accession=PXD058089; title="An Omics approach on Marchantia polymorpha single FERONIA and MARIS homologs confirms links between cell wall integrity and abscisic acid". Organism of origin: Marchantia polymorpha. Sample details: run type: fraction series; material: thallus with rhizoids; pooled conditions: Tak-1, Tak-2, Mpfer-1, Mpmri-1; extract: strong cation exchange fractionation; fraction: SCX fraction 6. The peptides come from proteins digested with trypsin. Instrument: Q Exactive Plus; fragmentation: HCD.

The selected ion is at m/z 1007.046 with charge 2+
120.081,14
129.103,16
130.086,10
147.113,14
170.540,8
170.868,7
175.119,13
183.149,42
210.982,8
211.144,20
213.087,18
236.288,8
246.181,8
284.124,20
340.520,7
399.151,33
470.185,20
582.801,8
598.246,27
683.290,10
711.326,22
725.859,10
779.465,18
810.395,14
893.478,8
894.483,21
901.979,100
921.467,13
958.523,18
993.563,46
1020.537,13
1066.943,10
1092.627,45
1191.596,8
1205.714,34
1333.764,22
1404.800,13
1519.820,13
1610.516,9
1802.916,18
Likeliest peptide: PLPDADAQLVVDALTTFVK
Assignment confidence: very high
PTMs: none
Formula: C92H149N21O29
Monoisotopic mass: 2012.0830 Da
Intensity explained: 75%
Source protein: Uncharacterized protein (MARPO_0112s0050, A0A2R6WC40)
Measured neutral mass: 2012.077 Da
Termini: one end was not made by the enzyme
Order taken from the database: P3-D6, V11-D12, A13-F17
Fragment ions: F immonium (120.081) | y1-H2O (129.103) | y1-NH3 (130.086) | y1 (147.113) | a2 (183.149) | b2 (211.144) | int. PD (213.087) | y2 (246.181) | int. PDA (284.124) | int. PDAD (399.151) | int. PDADA (470.185) | int. PDADAQ (598.246) | y7 (779.465) | a9 (893.478) | y17²⁺ (901.979) | b9 (921.467) | y18²⁺ (958.523) | y9 (993.563) | b10 (1020.537) | y10 (1092.627) | y11 (1205.714) | y12 (1333.764) | y13 (1404.800)